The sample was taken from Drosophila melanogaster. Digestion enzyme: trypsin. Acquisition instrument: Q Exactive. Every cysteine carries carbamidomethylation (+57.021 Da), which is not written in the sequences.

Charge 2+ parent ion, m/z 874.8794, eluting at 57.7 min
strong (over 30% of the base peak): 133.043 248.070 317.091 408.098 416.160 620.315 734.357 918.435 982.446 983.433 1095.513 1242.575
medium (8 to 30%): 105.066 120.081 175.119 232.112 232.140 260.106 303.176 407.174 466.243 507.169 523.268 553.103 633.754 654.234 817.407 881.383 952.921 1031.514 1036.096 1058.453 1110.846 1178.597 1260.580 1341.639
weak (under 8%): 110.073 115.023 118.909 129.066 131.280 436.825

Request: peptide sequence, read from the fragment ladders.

Precursor: m/z 874.8794; charge: 2+; neutral mass: 1747.744 Da.

Take water plus a proton (19.018) as the start and read the y series from the C-terminus:
y1 175.119: +156.101 = R
y2 232.140: +57.021 = G
y3 303.176: +71.036 = A
y4 466.243: +163.067 = Y
y5 523.268: +57.025 = G
y6 620.315: +97.047 = P
y7 734.357: +114.042 = N
y8 881.383: +147.026 = M(+15.99)
y9 982.446: +101.063 = T
y10 1095.513: +113.067 = L/I
y11 1242.575: +147.062 = F
y12 1341.639: +99.064 = V
Subtract the last y ion from the whole peptide (MH+): 407.11 = a stretch that the mass alone does not identify

Reading the b ions from the N-terminus, with a proton (1.007) as the start:
b2 248.070: +247.063 = perhaps C(+57.02) + S (order unknown)
b3 408.098: +160.028 = C(+57.02)
b4 507.169: +99.071 = V
b5 654.234: +147.065 = F

Combined: (247.063 Da)CVFLTM[Oxidation]NPGYAGR. These steps give only the mass of each gap. Leu and Ile weigh the same, so both are written L.

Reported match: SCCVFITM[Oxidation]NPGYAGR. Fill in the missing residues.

Gap 247.063 -> SC[Carbamidomethyl] (247.063)
The peptide's calculated mass is 1747.748 Da.

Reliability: very high
Peak identities:
y1 175.119
y2 232.140
y3 303.176
y4 466.243
y5 523.268
y6 620.315
y7 734.357
y8 881.383
y9 982.446
y10 1095.513
y11 1242.575
y12 1341.639
b2 248.070
b3 408.098
b4 507.169
b5 654.234
y11-CH4SO 1178.597
internal AG 129.066
internal CV-CO 232.112
internal CV 260.106
internal CVF 407.174
internal M[Oxidation]NPG 416.160
Imm-F 120.081
Imm-C(cam) 133.043